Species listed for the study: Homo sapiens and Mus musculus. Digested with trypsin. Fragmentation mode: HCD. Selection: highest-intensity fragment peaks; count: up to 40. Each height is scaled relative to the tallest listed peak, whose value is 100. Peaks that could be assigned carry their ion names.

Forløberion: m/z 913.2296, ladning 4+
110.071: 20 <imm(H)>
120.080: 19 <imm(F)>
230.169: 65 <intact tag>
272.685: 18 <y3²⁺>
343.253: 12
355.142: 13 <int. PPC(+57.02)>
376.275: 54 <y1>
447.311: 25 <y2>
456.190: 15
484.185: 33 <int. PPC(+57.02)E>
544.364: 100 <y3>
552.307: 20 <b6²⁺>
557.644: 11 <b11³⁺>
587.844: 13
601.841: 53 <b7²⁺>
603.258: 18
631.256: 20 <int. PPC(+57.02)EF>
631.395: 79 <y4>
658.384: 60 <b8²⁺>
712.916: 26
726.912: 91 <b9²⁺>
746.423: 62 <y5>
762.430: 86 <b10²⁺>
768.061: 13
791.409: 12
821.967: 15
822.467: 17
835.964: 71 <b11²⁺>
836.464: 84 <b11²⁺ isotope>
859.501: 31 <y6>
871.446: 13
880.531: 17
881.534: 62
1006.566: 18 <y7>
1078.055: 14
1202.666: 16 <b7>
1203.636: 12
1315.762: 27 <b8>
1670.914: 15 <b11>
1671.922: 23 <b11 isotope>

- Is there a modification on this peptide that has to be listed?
  Yes, the peptide has a TMT 6/10/11-plex tag on the N-terminus, a TMT 6/10/11-plex tag on K2, carbamidomethylation on C14 and a TMT 6/10/11-plex tag on K26.

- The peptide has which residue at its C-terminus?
  Lysine, symbol K.

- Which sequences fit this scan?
  (+229.16)-DK(+229.16)ENTGVLHAFPPC(+57.02)EFSQQFLDSPAK(+229.16) (99%)

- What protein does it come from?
  RNA-binding protein 15 (RBM15, Q96T37, Homo sapiens), residues 913 to 938 (not unique: other genes encoding it, 1).